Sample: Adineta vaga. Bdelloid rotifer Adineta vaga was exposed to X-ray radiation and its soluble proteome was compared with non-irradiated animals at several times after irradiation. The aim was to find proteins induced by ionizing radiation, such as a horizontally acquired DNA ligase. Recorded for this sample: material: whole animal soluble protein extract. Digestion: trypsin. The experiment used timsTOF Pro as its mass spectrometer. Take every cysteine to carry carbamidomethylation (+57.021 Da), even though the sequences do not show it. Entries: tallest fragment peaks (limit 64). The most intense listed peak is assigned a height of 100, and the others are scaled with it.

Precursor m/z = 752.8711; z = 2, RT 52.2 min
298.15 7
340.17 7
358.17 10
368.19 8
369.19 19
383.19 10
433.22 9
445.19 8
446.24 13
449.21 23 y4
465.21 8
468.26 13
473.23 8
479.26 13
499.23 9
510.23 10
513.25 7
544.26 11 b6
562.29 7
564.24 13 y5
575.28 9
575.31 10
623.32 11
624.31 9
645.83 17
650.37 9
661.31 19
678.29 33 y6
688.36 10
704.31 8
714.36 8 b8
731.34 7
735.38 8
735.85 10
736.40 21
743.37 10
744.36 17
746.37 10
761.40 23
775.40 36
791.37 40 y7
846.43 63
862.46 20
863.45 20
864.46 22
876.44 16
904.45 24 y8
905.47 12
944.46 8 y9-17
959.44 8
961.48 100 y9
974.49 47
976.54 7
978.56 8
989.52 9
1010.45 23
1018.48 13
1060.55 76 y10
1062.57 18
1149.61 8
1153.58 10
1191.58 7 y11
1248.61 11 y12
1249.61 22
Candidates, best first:
* AGQGMVGLLNDGMNK, high, 99%
Modifications: none
Elemental formula: C61H105N19O21S2
Share of listed intensity explained: 32%
Bond coverage: 9 of 14
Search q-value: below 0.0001
Observed mass: 1503.728 Da
Residues the ladder does not order: A1-Q3, G12-K15
Likely interfering peptide: ALESMQASLEAEAR (2+, m/z 753.36): y4 446.24, y6 688.36, b7 731.34, y7 775.40, y8 846.43, y9 974.49